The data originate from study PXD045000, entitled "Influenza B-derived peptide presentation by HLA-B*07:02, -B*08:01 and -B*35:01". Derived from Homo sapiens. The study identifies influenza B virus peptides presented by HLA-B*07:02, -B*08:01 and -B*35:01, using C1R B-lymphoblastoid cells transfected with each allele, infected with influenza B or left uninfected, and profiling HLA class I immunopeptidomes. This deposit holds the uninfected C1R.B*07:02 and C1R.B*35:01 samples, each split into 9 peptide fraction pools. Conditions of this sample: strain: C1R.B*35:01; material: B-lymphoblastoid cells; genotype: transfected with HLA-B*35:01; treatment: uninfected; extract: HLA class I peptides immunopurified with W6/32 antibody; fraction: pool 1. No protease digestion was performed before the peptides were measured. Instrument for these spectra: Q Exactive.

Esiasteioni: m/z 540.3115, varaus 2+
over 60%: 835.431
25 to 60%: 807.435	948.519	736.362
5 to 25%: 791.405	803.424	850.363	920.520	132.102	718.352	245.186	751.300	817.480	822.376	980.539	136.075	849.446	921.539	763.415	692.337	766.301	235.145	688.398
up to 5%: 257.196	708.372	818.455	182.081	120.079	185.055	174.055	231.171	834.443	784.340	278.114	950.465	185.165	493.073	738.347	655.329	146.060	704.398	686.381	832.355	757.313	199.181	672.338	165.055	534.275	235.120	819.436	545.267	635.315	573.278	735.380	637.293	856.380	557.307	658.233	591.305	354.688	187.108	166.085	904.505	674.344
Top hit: VYDRTTVLI (confident)
Precursor mass error: +5.7 ppm
Share of listed intensity explained: 63%
From protein: Metal regulatory transcription factor 1 (MTF1, Q14872)
Residues: 43-51
Neutral mass: 1078.608 Da
Order not fixed by the main ion series: D3-T5
Peak annotations:
835.431	b7
807.435	a7
948.519	b8
736.362	b6
920.520	a8
132.102	y1
718.352	b6-H2O
245.186	y2
817.480	y7
980.539	y8
136.075	imm(Y)
235.145	a2
708.372	a6
635.315	b5